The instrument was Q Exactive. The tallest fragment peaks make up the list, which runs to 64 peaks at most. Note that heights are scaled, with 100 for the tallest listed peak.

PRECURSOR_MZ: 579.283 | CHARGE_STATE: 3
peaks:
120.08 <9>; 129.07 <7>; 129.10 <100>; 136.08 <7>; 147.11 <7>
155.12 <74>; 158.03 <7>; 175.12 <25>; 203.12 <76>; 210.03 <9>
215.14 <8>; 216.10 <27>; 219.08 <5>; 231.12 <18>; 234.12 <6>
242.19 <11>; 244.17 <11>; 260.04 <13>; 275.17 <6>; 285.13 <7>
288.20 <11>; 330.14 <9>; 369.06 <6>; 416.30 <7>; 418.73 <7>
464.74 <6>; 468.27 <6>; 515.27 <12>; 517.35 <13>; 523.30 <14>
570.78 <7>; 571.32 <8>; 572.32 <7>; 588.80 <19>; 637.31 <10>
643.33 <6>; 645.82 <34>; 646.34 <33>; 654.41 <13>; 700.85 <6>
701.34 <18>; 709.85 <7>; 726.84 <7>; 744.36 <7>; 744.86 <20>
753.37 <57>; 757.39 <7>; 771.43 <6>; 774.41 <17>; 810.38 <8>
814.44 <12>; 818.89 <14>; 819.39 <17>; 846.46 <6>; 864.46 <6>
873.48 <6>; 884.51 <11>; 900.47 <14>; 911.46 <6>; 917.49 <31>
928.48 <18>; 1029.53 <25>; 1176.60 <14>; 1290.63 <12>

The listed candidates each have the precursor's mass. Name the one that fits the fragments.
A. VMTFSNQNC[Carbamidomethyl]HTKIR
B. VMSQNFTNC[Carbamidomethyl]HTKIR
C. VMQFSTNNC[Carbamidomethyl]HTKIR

B. Per candidate, the matched b and y ions number 11 for A, 18 for B and 11 for C.

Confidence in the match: 99%
Peak annotations: 175.12 [y1] | 288.20 [y2] | 416.30 [y3] | 517.35 [y4] | 654.41 [y5] | 814.44 [y6] | 928.48 [y7] | 464.74 [y7++] | 1029.53 [y8] | 515.27 [y8++] | 1176.60 [y9] | 588.80 [y9++] | 1290.63 [y10] | 645.82 [y10++] | 709.85 [y11++] | 753.37 [y12++] | 818.89 [y13++] | 231.12 [b2] | 911.46 [y7-NH3] | 637.31 [y10-NH3++] | 700.85 [y11-H2O++] | 701.34 [y11-NH3++] | 744.36 [y12-H2O++] | 744.86 [y12-NH3++] | 810.38 [y13-NH3++] | 203.12 [a2] | 216.10 [int SQ] | 219.08 [int MS] | 242.19 [int KI] | 330.14 [int SQN] | 120.08 [immonium F] | 819.39 [y13++ 13C]